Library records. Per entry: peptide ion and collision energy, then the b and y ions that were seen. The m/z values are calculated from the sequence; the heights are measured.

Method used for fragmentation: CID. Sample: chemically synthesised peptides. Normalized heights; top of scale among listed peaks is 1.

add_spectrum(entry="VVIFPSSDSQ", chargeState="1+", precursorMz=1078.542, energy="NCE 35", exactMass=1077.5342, mass=[767.321, 620.252, 880.405, 932.472, 845.440, 730.413, 643.381, 436.167, 459.297, 556.349, 979.473], I=[1.000, 0.980, 0.290, 0.230, 0.140, 0.040, 0.030, 0.020, 0.010, 0.010, 0.010], label=["y7", "y6", "y8", "b9", "b8", "b7", "b6", "y4", "b4", "b5", "y9"])

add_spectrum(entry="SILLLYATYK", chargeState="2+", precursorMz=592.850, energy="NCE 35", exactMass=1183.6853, mass=[645.324, 984.576, 758.408, 871.492, 540.376, 492.792, 314.207, 427.292, 411.224, 482.261, 201.123, 774.476, 703.439, 310.176, 875.524, 549.334, 1038.587, 379.708, 436.250], I=[1.000, 0.920, 0.860, 0.610, 0.590, 0.570, 0.410, 0.400, 0.300, 0.290, 0.230, 0.230, 0.190, 0.140, 0.130, 0.110, 0.080, 0.060, 0.030], label=["y5", "y8", "y6", "y7", "b5", "y8(2+)", "b3", "b4", "y3", "y4", "b2", "b7", "b6", "y2", "b8", "y9(2+)", "b9", "y6(2+)", "y7(2+)"])

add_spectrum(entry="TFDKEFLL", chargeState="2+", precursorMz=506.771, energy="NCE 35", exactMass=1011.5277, mass=[764.419, 441.224, 881.440, 249.123, 768.356, 492.245, 245.186, 456.247, 392.254, 649.392, 364.150, 384.682, 246.626, 621.288, 521.297, 911.487], I=[1.000, 0.870, 0.800, 0.280, 0.240, 0.160, 0.140, 0.110, 0.080, 0.070, 0.060, 0.060, 0.030, 0.030, 0.020, 0.010], label=["y6", "b7(2+)", "b7", "b2", "b6", "b4", "y2", "y7(2+)", "y3", "y5", "b3", "b6(2+)", "b4(2+)", "b5", "y4", "y7"])

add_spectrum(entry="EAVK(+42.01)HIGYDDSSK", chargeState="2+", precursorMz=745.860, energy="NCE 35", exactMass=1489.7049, mass=[771.316, 1021.458, 596.286, 470.261, 884.400, 720.404, 681.338, 645.820, 436.204, 607.320, 1055.516, 528.261, 321.177, 300.155, 1170.543, 1191.564, 714.294, 357.651, 1344.607, 511.233, 551.231, 470.748, 389.216, 442.703, 672.807, 629.291, 585.775, 940.489, 1257.575, 360.706, 777.425, 386.161, 234.145, 1290.632], I=[1.000, 0.900, 0.490, 0.480, 0.450, 0.410, 0.400, 0.330, 0.300, 0.280, 0.240, 0.230, 0.220, 0.210, 0.210, 0.210, 0.200, 0.160, 0.150, 0.120, 0.100, 0.090, 0.080, 0.080, 0.080, 0.070, 0.060, 0.050, 0.050, 0.040, 0.040, 0.030, 0.020, 0.010], label=["y7", "y9", "y10(2+)", "b4", "y8", "b6", "y12(2+)", "y11(2+)", "y4", "b5", "b9", "b9(2+)", "y3", "b3", "b10", "y10", "y6", "y6(2+)", "b12", "y9(2+)", "y5", "b8(2+)", "b7(2+)", "y8(2+)", "b12(2+)", "b11(2+)", "b10(2+)", "b8", "b11", "b6(2+)", "b7", "y7(2+)", "y2", "y11"])

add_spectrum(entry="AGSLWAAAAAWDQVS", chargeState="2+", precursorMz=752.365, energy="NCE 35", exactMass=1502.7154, mass=[1056.526, 705.320, 799.410, 728.373, 776.357, 634.283, 870.447, 1299.612, 448.204, 847.394, 657.336, 989.469, 918.432, 586.298, 515.261, 1171.553, 1175.548, 333.177], I=[1.000, 0.948, 0.922, 0.763, 0.763, 0.711, 0.684, 0.421, 0.395, 0.395, 0.369, 0.290, 0.237, 0.211, 0.184, 0.079, 0.079, 0.053], label=["b11", "y6", "b9", "b8", "y7", "y5", "b10", "b13", "y4", "y8", "b7", "y10", "y9", "b6", "b5", "b12", "y11", "y3"])

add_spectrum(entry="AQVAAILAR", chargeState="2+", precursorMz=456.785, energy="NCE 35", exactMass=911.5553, mass=[713.467, 614.398, 200.103, 299.171, 543.361, 472.324, 359.240, 246.156, 370.208, 441.246, 554.330, 667.414, 738.451, 421.266, 175.119, 357.237, 272.184], I=[1.000, 0.810, 0.550, 0.380, 0.270, 0.200, 0.170, 0.160, 0.150, 0.150, 0.150, 0.140, 0.060, 0.050, 0.040, 0.030, 0.020], label=["y7", "y6", "b2", "b3", "y5", "y4", "y3", "y2", "b4", "b5", "b6", "b7", "b8", "y8(2+)", "y1", "y7(2+)", "y5(2+)"])

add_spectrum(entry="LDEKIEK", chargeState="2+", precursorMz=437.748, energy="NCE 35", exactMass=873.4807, mass=[646.377, 323.692, 229.118, 761.404, 381.206, 728.383, 389.239, 517.334, 147.113, 599.340, 276.155, 358.161, 486.256, 259.171, 364.695], I=[1.000, 0.510, 0.490, 0.470, 0.370, 0.250, 0.180, 0.180, 0.120, 0.100, 0.080, 0.060, 0.060, 0.020, 0.010], label=["y5", "y5(2+)", "b2", "y6", "y6(2+)", "b6", "y3", "y4", "y1", "b5", "y2", "b3", "b4", "y4(2+)", "b6(2+)"])

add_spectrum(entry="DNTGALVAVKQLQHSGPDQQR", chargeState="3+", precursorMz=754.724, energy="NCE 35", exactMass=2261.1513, mass=[796.419, 845.953, 966.524, 902.495, 1017.048, 787.369, 938.013, 431.236, 916.469, 700.337, 711.366, 924.428, 738.402, 462.718, 643.316, 781.918, 647.318, 572.267, 1052.487, 459.183, 583.289, 671.336, 810.429, 841.441, 1338.738, 230.077, 331.125, 526.747, 669.872, 760.900, 858.955, 1044.527, 1097.595, 1165.571, 1210.679, 1293.629, 303.178, 969.536, 1074.069], I=[1.000, 0.910, 0.900, 0.830, 0.480, 0.400, 0.280, 0.240, 0.240, 0.230, 0.200, 0.180, 0.120, 0.110, 0.100, 0.090, 0.080, 0.050, 0.050, 0.040, 0.040, 0.040, 0.040, 0.040, 0.040, 0.030, 0.030, 0.020, 0.020, 0.020, 0.020, 0.020, 0.020, 0.020, 0.020, 0.020, 0.010, 0.010, 0.010], label=["y14(2+)", "y15(2+)", "y18(2+)", "y16(2+)", "y19(2+)", "y7", "y17(2+)", "y3", "b18(2+)", "y6", "y12(2+)", "y8", "b14(2+)", "y8(2+)", "y5", "b15(2+)", "y11(2+)", "b6", "y9", "b5", "y10(2+)", "b7", "b16(2+)", "b9", "b13", "b2", "b3", "y9(2+)", "b13(2+)", "y13(2+)", "b17(2+)", "b20(2+)", "b11", "y10", "b12", "y11", "y2", "b10", "y20(2+)"])

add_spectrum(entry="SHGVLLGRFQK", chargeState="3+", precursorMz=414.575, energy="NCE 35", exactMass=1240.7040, mass=[509.314, 225.098, 548.307, 431.269, 635.362, 480.803, 494.272, 374.727, 381.188, 578.341, 748.446, 147.113, 282.120, 484.277], I=[1.000, 0.220, 0.090, 0.060, 0.060, 0.050, 0.050, 0.030, 0.030, 0.030, 0.030, 0.020, 0.020, 0.010], label=["y9(2+)", "b2", "b10(2+)", "y7(2+)", "y5", "y8(2+)", "b5", "y6(2+)", "b4", "y4", "y6", "y1", "b3", "b9(2+)"])